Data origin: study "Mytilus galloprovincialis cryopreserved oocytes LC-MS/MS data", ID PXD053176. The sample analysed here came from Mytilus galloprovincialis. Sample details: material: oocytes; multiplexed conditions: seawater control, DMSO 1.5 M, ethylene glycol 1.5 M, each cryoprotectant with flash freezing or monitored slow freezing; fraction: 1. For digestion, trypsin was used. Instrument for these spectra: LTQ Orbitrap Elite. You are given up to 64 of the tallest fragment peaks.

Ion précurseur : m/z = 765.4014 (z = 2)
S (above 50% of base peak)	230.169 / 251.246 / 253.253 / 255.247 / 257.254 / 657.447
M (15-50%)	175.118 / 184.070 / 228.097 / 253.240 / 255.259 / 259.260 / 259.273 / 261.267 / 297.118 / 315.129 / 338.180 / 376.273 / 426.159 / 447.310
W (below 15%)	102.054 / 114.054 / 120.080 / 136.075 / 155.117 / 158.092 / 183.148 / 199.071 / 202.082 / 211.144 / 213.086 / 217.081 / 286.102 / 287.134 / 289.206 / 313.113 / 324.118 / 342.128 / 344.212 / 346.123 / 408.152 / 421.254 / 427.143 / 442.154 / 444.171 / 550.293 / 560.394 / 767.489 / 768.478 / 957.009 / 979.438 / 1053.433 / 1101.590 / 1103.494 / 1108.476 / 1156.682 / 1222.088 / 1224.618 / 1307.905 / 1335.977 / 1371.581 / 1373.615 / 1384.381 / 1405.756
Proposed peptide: [Acetyl]-ANSEETAQPLAK[TMT6plex]
Match probability: 99%
Runners-up: none
Elemental formula: C62[13C]4H109N16[15N]O24 | Calculated mass: 1528.7936 Da | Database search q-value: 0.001 | Species: Mytilus galloprovincialis
Ion assignments:
| m/z | ion |
|---|---|
| 102.054 | E immonium |
| 114.054 | b1 |
| 228.097 | b2 |
| 230.169 | whole tag |
| 287.134 | a3 |
| 297.118 | b3-H2O |
| 315.129 | b3 |
| 346.123 | internal-SEE |
| 376.273 | y1 |
| 426.159 | b4-H2O |
| 427.143 | b4-NH3 |
| 444.171 | b4 |
| 447.310 | y2 |
| 560.394 | y3 |
| 657.447 | y4 |
| 768.478 | y5-NH3 |